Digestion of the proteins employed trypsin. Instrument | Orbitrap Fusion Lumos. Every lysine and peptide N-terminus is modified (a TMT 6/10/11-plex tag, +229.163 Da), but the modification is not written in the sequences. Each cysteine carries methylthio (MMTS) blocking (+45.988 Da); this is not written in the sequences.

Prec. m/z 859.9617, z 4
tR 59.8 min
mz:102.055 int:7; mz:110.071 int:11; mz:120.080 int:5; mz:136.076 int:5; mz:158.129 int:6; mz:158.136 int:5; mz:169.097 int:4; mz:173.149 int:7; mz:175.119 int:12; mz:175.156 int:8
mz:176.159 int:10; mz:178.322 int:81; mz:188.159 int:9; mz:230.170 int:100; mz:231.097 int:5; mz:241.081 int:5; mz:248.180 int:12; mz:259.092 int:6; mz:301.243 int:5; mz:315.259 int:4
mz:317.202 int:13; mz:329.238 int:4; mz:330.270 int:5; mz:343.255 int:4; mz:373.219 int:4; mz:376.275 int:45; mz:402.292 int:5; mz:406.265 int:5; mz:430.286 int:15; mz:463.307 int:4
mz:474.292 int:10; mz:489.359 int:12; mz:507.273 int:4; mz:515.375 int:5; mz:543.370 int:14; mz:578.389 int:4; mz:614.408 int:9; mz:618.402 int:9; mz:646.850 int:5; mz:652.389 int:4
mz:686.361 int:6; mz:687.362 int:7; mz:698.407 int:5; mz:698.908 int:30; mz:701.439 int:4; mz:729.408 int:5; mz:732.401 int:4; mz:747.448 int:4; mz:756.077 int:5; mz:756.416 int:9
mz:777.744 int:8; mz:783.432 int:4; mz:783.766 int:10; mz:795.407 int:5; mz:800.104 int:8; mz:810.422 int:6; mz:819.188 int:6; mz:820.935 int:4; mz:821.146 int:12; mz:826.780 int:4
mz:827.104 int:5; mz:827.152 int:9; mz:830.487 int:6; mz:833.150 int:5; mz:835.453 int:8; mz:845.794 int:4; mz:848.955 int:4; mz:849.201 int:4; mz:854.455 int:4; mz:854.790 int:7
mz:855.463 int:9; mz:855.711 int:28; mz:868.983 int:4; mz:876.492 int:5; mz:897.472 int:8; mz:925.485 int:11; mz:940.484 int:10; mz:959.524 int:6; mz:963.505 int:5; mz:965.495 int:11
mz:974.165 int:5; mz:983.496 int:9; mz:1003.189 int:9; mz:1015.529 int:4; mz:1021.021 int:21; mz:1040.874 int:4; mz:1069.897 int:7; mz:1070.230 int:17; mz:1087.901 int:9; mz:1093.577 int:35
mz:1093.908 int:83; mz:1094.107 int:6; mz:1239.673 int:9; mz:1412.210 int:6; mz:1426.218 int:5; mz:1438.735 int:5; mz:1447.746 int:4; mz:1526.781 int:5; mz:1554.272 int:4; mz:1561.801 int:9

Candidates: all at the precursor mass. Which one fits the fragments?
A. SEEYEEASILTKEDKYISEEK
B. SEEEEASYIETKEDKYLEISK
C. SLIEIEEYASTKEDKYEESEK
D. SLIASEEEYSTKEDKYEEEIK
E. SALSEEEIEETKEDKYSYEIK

The peptide is SLIASEEEYSTKEDKYEEEIK (D). b and y ion matches: 3 for A, 4 for B, 8 for C, 31 for D and 8 for E.

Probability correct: 99%
Matched peaks: y1 at 376.275; y2 at 489.359; y3 at 618.402; y4 at 747.448; y5 at 876.492; y7++ at 698.908; y8++ at 756.416; y9++ at 820.935; y12+++ at 729.408; y13+++ at 783.766; y14++ at 1239.673; y14+++ at 826.780; y17++ at 1412.210; y18++ at 1447.746; y18+++ at 965.495; y19+++ at 1003.189; y20+++ at 1040.874; b1 at 317.202; b2 at 430.286; b3 at 543.370; b4 at 614.408; b5 at 701.439; b6 at 830.487; b7 at 959.524; b13++ at 963.505; b14++ at 1021.021; b15+++ at 800.104; b16+++ at 854.455; b17+++ at 897.472; b18+++ at 940.484; b19+++ at 983.496; y18-H2O++ at 1438.735; a2 at 402.292; a3 at 515.375; prec-H2O++++ at 855.463; prec-NH3++++ at 855.711; immonium E at 102.055; immonium Y at 136.076; tag ion at 230.170; b16+++ isotope at 854.790